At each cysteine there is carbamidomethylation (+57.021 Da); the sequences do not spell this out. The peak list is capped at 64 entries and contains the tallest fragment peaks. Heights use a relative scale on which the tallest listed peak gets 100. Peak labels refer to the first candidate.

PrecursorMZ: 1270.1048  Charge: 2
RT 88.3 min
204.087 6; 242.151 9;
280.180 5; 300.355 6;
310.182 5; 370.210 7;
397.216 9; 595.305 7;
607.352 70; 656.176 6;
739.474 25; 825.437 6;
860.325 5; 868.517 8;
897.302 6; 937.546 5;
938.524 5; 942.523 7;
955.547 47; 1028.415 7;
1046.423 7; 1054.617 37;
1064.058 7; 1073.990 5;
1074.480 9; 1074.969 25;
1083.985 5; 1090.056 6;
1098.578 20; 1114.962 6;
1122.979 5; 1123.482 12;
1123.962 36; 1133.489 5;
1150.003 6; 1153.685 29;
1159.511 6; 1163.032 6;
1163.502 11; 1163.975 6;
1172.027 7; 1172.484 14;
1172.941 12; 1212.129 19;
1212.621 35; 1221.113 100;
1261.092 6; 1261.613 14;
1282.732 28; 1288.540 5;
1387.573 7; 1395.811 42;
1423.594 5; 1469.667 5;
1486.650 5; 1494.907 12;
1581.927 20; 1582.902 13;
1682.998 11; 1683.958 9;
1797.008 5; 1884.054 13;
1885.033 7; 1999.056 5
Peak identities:
310.18  y2
397.22  y3
607.35  y5
656.18  b5
739.47  y6
860.33  b8-H3PO4
868.52  y7
937.55  y8-H2O
938.52  y8-NH3
942.52  y17++
955.55  y8
1046.42  b10-H3PO4
1054.62  y9
1064.06  y19++
1098.58  y20-H3PO4++
1153.69  y10
1159.51  b11-H3PO4
1221.11  precursor-H3PO4++
1261.09  precursor-H2O++
1282.73  y11
1288.54  b12-H3PO4
1395.81  y12
1581.93  y14
1797.01  y16
1884.05  y17
1999.06  y18
Top hit: MNS(ph)QDSNTSVLEVVSEK(+4)PLSER(+6) [0.99]
Modified residues: phosphorylation on S3, a SILAC label on K17 and a heavy SILAC label on R22; Elemental formula: C94[13C]6H166[2H]4N29O43PS; Precursor mass error: +1.3 ppm; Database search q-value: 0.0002; Species: Homo sapiens; Residues the ladder does not order: M1-S3, N7-T8, S9-V10, P18-L19, E21-R22

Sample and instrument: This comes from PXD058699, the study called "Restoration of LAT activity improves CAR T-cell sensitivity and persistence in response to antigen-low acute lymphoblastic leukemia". Source organism: Homo sapiens. Conditions of this sample: strain: Jurkat (CD22BBz CAR clone) co-incubated with NALM6; material: cells; time: 15 min co-incubation; extract: phosphopeptides (TiO2 and Fe-NTA enrichment); fraction: high pH fraction 6. The protease used was trypsin. Measured on Q Exactive HF-X (HCD).